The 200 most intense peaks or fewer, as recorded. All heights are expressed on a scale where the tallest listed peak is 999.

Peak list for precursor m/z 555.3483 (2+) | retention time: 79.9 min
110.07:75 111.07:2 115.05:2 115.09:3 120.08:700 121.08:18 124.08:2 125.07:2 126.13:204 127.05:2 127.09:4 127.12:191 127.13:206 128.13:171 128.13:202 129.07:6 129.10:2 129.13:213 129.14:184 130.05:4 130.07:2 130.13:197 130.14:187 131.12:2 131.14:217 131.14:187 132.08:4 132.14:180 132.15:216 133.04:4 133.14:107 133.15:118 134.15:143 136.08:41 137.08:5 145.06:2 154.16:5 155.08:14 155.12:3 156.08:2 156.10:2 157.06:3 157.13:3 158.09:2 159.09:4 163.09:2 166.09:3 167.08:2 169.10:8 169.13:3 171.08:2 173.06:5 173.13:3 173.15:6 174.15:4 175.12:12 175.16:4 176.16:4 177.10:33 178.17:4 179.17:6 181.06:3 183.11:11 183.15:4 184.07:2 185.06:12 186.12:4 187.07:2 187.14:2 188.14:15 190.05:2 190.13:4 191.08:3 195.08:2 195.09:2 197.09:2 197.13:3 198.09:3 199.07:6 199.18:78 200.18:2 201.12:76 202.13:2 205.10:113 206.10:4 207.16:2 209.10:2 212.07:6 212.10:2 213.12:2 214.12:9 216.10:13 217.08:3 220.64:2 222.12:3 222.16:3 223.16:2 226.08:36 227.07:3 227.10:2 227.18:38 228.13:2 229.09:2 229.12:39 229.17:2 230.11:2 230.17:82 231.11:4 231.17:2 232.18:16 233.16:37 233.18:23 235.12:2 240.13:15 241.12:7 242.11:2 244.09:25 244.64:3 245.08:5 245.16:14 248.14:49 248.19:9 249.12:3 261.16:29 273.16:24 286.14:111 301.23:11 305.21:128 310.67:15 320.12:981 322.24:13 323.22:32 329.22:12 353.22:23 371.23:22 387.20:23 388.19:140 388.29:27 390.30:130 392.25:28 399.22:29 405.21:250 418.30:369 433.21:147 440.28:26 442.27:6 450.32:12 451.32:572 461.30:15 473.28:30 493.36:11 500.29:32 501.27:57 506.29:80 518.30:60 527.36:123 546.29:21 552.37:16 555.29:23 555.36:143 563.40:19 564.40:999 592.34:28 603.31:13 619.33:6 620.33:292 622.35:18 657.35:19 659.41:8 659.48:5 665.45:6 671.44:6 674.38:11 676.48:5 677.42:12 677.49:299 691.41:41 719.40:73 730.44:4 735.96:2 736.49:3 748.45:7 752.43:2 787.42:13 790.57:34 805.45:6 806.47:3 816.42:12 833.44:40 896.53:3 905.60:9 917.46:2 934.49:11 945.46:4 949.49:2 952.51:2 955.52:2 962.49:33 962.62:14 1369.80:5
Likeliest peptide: FGDLILK[TMTpro] (90%); alternatively FGDLLLK[TMTpro] (10%)
Modified residues: a TMTpro tag on K7
Monoisotopic mass: 1108.6817 Da
Backbone bonds with an ion: 6 of 6
Precursor neutral mass: 1108.682 Da
Stretches of unproven order: none
Annotated peaks under the best match:
ion	m/z
imm. F	120.08
imm. F M+1	121.08
tag reporter	126.13
tag reporter	127.12
tag reporter	127.13
tag reporter	128.13
tag reporter	128.13
tag reporter	129.13
tag reporter	129.14
tag reporter	130.13
tag reporter	130.14
tag reporter	131.14
tag reporter	131.14
tag reporter	132.14
tag reporter	132.15
tag reporter	133.14
tag reporter	133.15
tag reporter	134.15
internal GD-CO	145.06
internal GD	173.06
a2	177.10
internal LI-CO	199.18
internal LI-CO M+1	200.18
internal DL-CO	201.12
internal DL-CO M+1	202.13
b2	205.10
b2 M+1	206.10
internal LI	227.18
internal DL	229.12
internal GDL	286.14
tag ion	305.21
b3	320.12
internal GDLI	399.22
a4	405.21
b4	433.21
y1	451.32
a5	518.30
b5	546.29
y2	564.40
y3-H2O	659.48
y3	677.49
y4	790.57
y5	905.60
y6	962.62

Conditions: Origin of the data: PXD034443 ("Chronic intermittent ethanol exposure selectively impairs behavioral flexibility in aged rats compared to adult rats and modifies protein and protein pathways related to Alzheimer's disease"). The analysed material came from Rattus norvegicus. Sample conditions: material: hippocampus; time: young adult (8 weeks old at start); tmt mix: ethanol gavage and water gavage rats; fraction: 5. Digestion was done with trypsin. The instrument in this experiment was Q Exactive HF.